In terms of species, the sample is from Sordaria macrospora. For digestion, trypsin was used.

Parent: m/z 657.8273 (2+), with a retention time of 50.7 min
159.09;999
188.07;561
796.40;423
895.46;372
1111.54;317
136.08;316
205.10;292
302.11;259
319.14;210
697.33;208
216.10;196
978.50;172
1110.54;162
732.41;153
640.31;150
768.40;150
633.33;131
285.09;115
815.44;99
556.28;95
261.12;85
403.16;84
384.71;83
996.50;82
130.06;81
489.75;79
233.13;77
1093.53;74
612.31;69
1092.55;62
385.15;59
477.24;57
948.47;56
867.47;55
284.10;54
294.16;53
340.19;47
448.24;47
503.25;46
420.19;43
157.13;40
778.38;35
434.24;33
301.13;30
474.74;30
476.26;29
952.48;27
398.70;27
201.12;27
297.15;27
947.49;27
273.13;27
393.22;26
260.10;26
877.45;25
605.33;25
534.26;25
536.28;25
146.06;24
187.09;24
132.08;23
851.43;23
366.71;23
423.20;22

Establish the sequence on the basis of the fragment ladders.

For precursor m/z 657.8273 and charge 2+: neutral mass 1313.640 Da.

y ions read from the C-terminal end; the starting point is water plus a proton (19.018):
y1 205.10: +186.08 = W
y2 319.14: +114.04 = N
y3 420.19: +101.05 = T
From: last y ion; to: whole peptide (MH+); difference: 894.46 = a gap, left open

b ions: N-terminus first, starting mass one proton (1.007):
b2 261.12: +260.11 = a mass that would fit L/I + M(+15.99), or P + Y
b4 503.25: +242.13 = a mass that would fit E + L/I, or K + N
b5 640.31: +137.06 = H
b6 697.33: +57.02 = G
b7 796.40: +99.07 = V
b8 895.46: +99.06 = V
b9 996.50: +101.04 = T
b10 1110.54: +114.04 = N
Interval from the last b ion to the full peptide (MH+ less H2O): 186.10 = W

That gives [260.11][242.13]HGVVTNW; these steps do not settle the rest.

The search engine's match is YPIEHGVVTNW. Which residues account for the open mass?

260.11 Da is YP, whose residues add up to 260.116.
242.13 Da is IE, whose residues add up to 242.127.
Total: 1313.640 Da calculated, 1313.640 Da from the precursor.

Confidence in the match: confident, 99%
Explained peaks: imm Y (136.08), imm W (159.09), y1-H2O (187.09), internal VT (201.12), y1 (205.10), internal TN (216.10), a2 (233.13), b2 (261.12), internal HGV (294.16), y2-H2O (301.13), y2-NH3 (302.11), y2 (319.14), internal PIE (340.19), internal HGVV (393.22), b7++ (398.70), y3-NH3 (403.16), y3 (420.19), internal EHGV (423.20), b8++ (448.24), internal PIEH (477.24), b9-H2O++ (489.75), b4 (503.25), internal PIEHG (534.26), a5 (612.31), internal PIEHGV (633.33), b5 (640.31), b6 (697.33), a7 (768.40), b7-H2O (778.38), b7 (796.40), a8 (867.47), b8-H2O (877.45), b8 (895.46), b9-H2O (978.50), b9 (996.50), b10-H2O (1092.55), b10-NH3 (1093.53), b10 (1110.54)